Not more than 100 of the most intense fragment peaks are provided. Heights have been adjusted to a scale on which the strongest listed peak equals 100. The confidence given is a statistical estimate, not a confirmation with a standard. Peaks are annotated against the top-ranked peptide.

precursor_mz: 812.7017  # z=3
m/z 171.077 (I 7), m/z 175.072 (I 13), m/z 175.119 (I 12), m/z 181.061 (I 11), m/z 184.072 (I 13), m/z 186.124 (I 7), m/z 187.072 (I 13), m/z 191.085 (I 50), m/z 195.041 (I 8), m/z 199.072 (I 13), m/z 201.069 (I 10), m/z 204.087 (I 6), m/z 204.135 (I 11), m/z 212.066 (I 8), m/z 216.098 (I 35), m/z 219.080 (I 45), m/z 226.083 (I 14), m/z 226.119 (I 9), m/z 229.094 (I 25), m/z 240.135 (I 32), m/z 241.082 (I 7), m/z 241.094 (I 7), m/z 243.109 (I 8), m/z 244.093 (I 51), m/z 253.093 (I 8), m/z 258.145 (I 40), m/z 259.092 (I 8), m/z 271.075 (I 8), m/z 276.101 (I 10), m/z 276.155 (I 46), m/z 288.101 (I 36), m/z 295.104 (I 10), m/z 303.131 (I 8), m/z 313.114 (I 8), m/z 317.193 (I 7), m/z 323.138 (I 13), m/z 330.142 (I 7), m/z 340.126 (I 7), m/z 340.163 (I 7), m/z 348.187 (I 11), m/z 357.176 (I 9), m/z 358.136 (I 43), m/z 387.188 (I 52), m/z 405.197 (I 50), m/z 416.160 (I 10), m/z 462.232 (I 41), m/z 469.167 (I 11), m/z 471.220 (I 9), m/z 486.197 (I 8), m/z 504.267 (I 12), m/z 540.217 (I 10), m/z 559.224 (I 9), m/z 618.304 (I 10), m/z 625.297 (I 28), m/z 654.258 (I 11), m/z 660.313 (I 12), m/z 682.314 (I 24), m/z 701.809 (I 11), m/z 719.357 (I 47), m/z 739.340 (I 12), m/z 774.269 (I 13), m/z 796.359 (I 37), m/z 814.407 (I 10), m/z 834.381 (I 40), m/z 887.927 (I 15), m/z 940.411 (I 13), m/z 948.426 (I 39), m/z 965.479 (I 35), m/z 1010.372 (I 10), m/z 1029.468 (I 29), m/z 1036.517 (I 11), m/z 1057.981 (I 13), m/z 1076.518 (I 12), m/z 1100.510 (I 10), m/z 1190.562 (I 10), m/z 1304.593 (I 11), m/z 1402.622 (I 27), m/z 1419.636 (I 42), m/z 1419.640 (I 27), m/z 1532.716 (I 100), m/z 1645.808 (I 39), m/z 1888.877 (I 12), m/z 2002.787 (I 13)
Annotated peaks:
y2	276.155
y3	405.197
y4	504.267
y5	618.304
y6	719.357
y7	834.381
y8	948.426
y9	1076.518
y10	1190.562
y11	1304.593
y12	1419.636
y13	1532.716
y14	1645.808
y15++	887.927
y16	1888.877
b2	219.080
y2-H2O	258.145
y3-H2O	387.188
y12-NH3	1402.622
y12-NH3++	701.809
y14-H2O++	814.407
y19-H2O++	1100.510
b2-H2O	201.069
b3-H2O	288.101
b4-H2O	416.160
b7-NH3	774.269
a2	191.085
internal-SS	175.072
internal-SQ	216.098
internal-NE-H2O	226.083
internal-NN	229.094
internal-EE-H2O	241.082
internal-QN	243.109
internal-NE	244.093
internal-EE	259.092
internal-SSQ	303.131
internal-SQN	330.142
internal-NNE-H2O	340.126
internal-NEI	357.176
internal-NNE	358.136
internal-NNEI	471.220
internal-QNNE	486.197
Sequence: MSSQNNEIIN[+0.9840]NNKNDTNVEEK
Posterior probability: 60%
Other candidates: MSSQNNEIINN[+0.9840]NKNDTNVEEK [35%]; MSSQNNEIINNN[+0.9840]KNDTNVEEK [5%]
These differ only in where the modification sits.
Species: Plasmodium falciparum
Precursor neutral mass: 2435.083 Da

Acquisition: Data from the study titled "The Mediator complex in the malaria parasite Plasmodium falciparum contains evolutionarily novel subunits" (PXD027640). Organism: Plasmodium falciparum 3D7. Proteolysis was carried out with trypsin. Data were collected on Q Exactive.